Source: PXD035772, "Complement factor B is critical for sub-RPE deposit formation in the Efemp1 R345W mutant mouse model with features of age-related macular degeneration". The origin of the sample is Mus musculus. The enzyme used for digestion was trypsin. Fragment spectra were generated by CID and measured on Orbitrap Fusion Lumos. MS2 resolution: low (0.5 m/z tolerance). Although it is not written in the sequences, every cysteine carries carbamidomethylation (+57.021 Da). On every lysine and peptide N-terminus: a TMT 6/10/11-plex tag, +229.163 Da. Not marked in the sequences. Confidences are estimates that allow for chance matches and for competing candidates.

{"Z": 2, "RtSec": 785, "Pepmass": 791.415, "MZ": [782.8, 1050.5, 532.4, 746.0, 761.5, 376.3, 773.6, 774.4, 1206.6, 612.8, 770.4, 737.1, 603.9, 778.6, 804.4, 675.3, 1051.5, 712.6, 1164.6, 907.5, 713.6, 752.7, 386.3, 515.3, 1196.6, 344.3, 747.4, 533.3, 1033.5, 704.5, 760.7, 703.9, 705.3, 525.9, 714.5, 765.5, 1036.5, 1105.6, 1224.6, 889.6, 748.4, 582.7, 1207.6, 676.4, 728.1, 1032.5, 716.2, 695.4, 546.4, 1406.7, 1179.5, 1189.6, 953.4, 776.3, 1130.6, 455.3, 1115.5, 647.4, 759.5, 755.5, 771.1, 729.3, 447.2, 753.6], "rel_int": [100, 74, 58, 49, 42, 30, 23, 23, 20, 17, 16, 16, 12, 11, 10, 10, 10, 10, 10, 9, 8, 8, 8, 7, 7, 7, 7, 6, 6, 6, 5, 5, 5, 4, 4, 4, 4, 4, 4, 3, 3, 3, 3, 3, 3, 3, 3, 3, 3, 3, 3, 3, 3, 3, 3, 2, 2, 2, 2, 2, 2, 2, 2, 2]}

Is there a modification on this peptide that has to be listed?
None.

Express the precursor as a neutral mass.
1580.815 Da, obtained as 2 × (m/z − 1.00728).

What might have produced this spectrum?
RCEEMDRK - almost certain, 99%

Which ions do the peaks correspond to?
782.8 precursor-H2O(2+); 1050.5 b6; 532.4 y2; 376.3 y1; 1206.6 b7; 603.9 b7(2+); 778.6 y4; 804.4 b4; 675.3 b3; 1051.5 b6 13C; 907.5 y5; 386.3 b1; 515.3 y2-NH3; 1196.6 y7; 533.3 y2 13C; 1033.5 b6-NH3; 1036.5 y6; 889.6 y5-H2O; 1207.6 b7 13C; 676.4 b3 13C; 1032.5 b6-H2O; 546.4 b2; 1179.5 y7-NH3; 1189.6 b7-NH3